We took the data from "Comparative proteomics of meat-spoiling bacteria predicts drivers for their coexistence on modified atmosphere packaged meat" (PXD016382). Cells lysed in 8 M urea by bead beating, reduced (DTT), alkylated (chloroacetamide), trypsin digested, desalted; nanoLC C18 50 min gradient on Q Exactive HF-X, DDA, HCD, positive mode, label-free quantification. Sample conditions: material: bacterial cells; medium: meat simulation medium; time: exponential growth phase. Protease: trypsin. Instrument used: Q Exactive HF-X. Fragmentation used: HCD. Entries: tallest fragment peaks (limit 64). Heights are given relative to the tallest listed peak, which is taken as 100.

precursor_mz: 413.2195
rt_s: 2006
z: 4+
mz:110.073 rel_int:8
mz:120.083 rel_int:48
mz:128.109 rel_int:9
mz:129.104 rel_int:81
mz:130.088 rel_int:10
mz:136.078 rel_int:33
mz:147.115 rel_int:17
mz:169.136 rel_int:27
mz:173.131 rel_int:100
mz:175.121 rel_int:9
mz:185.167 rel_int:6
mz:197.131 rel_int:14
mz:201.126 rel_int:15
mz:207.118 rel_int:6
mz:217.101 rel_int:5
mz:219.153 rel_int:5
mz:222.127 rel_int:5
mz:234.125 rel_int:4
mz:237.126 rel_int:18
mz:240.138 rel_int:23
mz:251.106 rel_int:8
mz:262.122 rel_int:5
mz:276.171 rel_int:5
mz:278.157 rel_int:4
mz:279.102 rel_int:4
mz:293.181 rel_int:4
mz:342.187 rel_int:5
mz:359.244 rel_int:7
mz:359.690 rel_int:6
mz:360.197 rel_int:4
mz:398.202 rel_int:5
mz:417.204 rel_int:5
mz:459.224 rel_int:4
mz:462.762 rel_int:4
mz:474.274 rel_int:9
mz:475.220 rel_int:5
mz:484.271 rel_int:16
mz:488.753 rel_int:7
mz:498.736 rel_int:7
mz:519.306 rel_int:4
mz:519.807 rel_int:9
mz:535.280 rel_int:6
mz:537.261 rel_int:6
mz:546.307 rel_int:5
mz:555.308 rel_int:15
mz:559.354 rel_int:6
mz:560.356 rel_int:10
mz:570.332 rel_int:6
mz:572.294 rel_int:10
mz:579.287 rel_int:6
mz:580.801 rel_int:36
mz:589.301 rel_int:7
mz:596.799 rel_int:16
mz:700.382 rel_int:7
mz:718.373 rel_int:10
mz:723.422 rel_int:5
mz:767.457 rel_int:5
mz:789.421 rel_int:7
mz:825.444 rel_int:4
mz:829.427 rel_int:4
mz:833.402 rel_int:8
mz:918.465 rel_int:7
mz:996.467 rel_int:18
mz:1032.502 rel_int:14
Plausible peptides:
1) SIEKPVYDYAAHTR (firm, 99%)
Mods: none | Formula: C74H112N20O23 | Precursor mass error: +16.9 ppm | Explained intensity: 37% | Measured neutral mass: 1648.849 Da
Fragment assignments:
110.073	imm. H
136.078	imm. Y
173.131	a2
175.121	y1
201.126	b2
207.118	y3++
234.125	y4-NH3++
276.171	y2
278.157	y5++
359.690	y6++
360.197	int. PVY
398.202	y10+++
417.204	y7++
484.271	y4
498.736	y8++
555.308	y5
596.799	y10++
718.373	y6
833.402	y7
996.467	y8